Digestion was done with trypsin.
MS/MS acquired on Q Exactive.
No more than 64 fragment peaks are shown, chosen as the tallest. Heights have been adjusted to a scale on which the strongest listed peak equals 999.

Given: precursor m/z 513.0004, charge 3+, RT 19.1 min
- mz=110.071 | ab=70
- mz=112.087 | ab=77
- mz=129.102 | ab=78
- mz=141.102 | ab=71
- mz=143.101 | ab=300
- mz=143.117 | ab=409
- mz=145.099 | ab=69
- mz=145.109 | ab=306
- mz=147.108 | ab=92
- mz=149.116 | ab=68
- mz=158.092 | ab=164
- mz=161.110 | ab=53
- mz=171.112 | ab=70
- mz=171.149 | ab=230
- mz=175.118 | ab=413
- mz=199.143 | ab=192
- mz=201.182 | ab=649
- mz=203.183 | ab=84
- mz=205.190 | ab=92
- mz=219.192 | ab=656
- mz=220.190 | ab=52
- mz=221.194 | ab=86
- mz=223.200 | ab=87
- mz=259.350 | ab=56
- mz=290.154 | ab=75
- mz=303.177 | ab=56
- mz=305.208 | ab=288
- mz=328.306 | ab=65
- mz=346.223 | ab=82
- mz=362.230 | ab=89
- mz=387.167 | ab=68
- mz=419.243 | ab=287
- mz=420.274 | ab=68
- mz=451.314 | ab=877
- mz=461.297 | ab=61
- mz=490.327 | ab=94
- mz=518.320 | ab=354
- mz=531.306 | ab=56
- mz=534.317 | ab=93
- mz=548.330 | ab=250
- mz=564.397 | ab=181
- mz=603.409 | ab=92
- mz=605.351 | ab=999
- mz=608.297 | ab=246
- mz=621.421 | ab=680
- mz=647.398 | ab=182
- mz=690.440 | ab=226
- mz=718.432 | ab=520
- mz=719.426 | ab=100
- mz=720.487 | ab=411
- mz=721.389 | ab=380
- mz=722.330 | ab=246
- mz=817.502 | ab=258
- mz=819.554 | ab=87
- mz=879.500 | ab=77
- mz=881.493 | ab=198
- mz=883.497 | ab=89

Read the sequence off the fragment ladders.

In neutral form, the 3+ precursor at m/z 513.0004 has a mass of 1535.979 Da.

y ladder from the C-terminus, baseline water + proton = 19.018:
y1 451.314: +432.296 = K(+304.21)
y2 564.397: +113.083 = L/I
y3 621.421: +57.024 = G
y4 720.487: +99.066 = V
y5 819.554: +99.067 = V
Remainder from the last y ion to MH+: 717.43 = unidentified residues

b ladder, read from the N-terminal end, beginning with a proton (1.007):
b2 548.330: +547.323 = a gap consistent with D + K(+304.21)
b3 605.351: +57.021 = G
b4 718.432: +113.081 = L/I
b5 817.502: +99.070 = V

That gives [gap 547.323]GLVVGLK[iTRAQ8plex]; these steps do not settle the rest. Mass does not tell L from I, so L stands for either.

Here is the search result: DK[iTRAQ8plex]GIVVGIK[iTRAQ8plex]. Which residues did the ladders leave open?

DK[iTRAQ8plex] accounts for the 547.323 gap (calc. 547.327).
Peptide mass: 1535.986 Da (calculated).

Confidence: 99%
Peaks accounted for: 303.177 = b3^2, 305.208 = tag ion, 451.314 = y1, 531.306 = b2-17, 548.330 = b2, 564.397 = y2, 603.409 = y3-18, 605.351 = b3, 621.421 = y3, 690.440 = a4, 718.432 = b4, 720.487 = y4, 817.502 = b5, 819.554 = y5